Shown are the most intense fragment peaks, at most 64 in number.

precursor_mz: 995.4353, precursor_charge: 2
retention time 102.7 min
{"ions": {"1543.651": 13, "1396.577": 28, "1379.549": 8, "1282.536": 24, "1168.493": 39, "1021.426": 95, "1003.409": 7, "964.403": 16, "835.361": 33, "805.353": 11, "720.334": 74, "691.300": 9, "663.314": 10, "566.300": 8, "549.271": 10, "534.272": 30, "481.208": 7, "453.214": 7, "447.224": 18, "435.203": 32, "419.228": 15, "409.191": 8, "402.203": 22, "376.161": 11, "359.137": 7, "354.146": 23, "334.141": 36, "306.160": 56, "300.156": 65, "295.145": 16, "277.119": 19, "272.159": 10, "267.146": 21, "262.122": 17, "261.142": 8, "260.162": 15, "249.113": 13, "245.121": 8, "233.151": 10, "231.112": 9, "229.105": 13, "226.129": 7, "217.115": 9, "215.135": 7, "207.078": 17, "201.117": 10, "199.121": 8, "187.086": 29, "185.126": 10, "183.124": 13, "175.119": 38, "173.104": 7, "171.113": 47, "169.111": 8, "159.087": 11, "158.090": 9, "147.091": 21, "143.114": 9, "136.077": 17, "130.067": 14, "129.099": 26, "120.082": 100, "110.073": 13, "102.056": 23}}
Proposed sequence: LGEFFNNFGEDGEVEMR
Posterior probability: 99%
Modifications: none | Molecular formula: C87H124N22O30S | Precursor mass error: -0.7 ppm | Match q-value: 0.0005 | Observed mass: 1988.856 Da | Residues whose order the peaks leave open: L1-G2
Annotated peaks: 175.12 (y(1)+) | 306.16 (y(2)+) | 435.20 (y(3)+) | 534.27 (y(4)+) | 663.31 (y(5)+) | 720.33 (y(6)+) | 835.36 (y(7)+) | 964.40 (y(8)+) | 1021.43 (y(9)+) | 1168.49 (y(10)+) | 1282.54 (y(11)+) | 1396.58 (y(12)+) | 1543.65 (y(13)+) | 171.11 (b(2)+) | 300.16 (b(3)+) | 447.22 (b(4)+) | 158.09 (y(1)-NH3+) | 1003.41 (y(9)-H2O+) | 1379.55 (y(12)-NH3+) | 805.35 (b(7)-NH3+) | 272.16 (a(3)+) | 419.23 (a(4)+) | 277.12 (int EF) | 295.15 (int FF) | 334.14 (int GEF) | 376.16 (int FNN) | 409.19 (int FFN) | 481.21 (int GEFF) | 102.06 (E immonium) | 120.08 (F immonium)

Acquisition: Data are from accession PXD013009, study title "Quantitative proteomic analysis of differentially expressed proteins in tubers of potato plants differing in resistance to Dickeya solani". Sample: Solanum tuberosum. Lyophilized tuber tissue solubilized in ammonium bicarbonate/SDS, acetone precipitated, Lys-C and trypsin digested; nanoACQUITY BEH C18 nano-LC (5-35% acetonitrile, 180 min) coupled to Q Exactive, data-dependent MS/MS. Proteolytic enzyme: trypsin. Mass spectrometer used: Q Exactive.